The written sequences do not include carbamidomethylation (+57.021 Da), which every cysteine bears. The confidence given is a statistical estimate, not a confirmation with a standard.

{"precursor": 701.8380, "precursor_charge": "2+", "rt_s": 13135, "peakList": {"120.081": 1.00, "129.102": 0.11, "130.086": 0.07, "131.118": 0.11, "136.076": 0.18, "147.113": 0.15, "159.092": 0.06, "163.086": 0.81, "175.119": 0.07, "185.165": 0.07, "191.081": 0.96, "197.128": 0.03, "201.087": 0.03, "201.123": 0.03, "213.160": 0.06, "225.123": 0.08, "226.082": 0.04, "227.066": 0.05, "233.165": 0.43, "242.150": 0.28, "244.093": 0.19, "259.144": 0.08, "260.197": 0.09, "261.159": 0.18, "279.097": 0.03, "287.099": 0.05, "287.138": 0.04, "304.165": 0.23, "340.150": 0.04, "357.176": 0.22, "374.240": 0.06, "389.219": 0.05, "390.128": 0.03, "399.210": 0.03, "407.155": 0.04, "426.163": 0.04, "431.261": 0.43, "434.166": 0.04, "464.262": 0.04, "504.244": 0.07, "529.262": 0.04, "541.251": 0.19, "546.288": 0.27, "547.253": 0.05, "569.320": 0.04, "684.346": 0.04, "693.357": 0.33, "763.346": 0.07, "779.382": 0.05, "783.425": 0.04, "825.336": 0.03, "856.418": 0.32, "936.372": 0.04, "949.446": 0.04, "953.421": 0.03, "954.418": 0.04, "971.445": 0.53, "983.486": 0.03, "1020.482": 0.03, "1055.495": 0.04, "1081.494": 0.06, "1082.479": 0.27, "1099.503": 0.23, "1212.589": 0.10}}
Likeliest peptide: [Carbamyl]-FLQDYFDGNLK
Posterior probability: 85%
Modified residues: carbamylation on the N-terminus | Formula: C65H91N15O20 | Theoretical neutral mass: 1401.6565 Da | Bonds covered: 10 of 10 | Protein: Protein disulfide-isomerase A3 (PDIA3, P30101) | Species: Homo sapiens | Observed mass: 1401.661 Da
Peak annotations: 120.081 is imm(F); 191.081 is b1; 163.086 is a1; 971.445 is y8; 431.261 is y4; 693.357 is y6; 856.418 is y7; 242.150 is int LQ; 1082.479 is y9-NH3; 546.288 is y5; 1099.503 is y9; 304.165 is b2; 357.176 is int LQD; 541.251 is y9-H2O(2+); 244.093 is int QD; 136.076 is imm(Y); 147.113 is y1; 129.102 is y1-H2O; 1212.589 is y10; 260.197 is y2; 130.086 is y1-NH3; 374.240 is y3; 1081.494 is y9-H2O; 287.099 is int DGN; 547.253 is b4; 407.155 is int QDY; 426.163 is int DYF; 529.262 is y5-NH3; 434.166 is int FDGN; 279.097 is int DY

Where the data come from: Sample source (organism): Homo sapiens. Cells lysed in HEPES/4% SDS; LysC and trypsin digestion; C18 and PGC cleanup; label-free nanoLC on a 50 cm C18 column with a 305 min gradient; Q Exactive or Q Exactive Plus, top-15 data-dependent acquisition. Experimental condition: strain: SUM159; material: cancer cells; resistance: MZ1-resistant; extract: total proteome. Peptides were generated by digestion with trypsin. Ion dissociation was performed by HCD.